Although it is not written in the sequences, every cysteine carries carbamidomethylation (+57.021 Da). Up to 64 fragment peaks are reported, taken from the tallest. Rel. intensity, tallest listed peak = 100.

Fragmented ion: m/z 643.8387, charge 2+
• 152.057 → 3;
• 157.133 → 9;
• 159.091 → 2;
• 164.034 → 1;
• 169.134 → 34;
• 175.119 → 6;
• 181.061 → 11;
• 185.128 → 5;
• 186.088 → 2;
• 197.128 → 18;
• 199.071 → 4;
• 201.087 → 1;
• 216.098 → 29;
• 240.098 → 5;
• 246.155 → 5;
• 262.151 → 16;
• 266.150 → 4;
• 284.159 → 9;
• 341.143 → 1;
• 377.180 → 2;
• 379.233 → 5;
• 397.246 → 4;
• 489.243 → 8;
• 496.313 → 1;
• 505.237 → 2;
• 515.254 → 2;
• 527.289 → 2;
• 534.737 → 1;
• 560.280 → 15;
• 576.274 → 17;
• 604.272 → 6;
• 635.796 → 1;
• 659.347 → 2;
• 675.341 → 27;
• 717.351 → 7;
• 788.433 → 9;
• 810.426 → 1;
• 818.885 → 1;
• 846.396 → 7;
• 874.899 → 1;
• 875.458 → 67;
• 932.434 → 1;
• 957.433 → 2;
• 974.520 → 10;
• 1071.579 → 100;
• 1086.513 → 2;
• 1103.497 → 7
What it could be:
* SQPVSIVAQDSR (high)
Mods: none; Chemical formula: C53H91N17O20; Theoretical neutral mass: 1285.6626 Da; Error: +0.2 ppm; Matched intensity: 76%; Backbone bonds with an ion: 10 of 11; Residues the ladder does not order: S1-Q2
Fragment ions: 1071.579 [y10]; 875.458 [y8]; 169.134 [int PV-CO]; 216.098 [b2]; 675.341 [y6]; 197.128 [int PV]; 576.274 [y5]; 262.151 [y2]; 974.520 [y9]; 788.433 [y7]; 284.159 [int PVS]; 175.119 [y1]; 199.071 [b2-NH3]; 266.150 [int PVS-H2O]; 397.246 [int PVSI]; 377.180 [y3]; 527.289 [y10-H2O++]; 505.237 [y4]; 496.313 [int PVSIV]

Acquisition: Sample: Caenorhabditis elegans. The sample: material: whole worm lysate, RNA bait pulldown; time: gravid adult; medium: NGM plates with E. coli HB101. Proteins were cut into peptides with trypsin. Spectrometer: Q Exactive. Note that fragments of known charge are reported as if singly charged.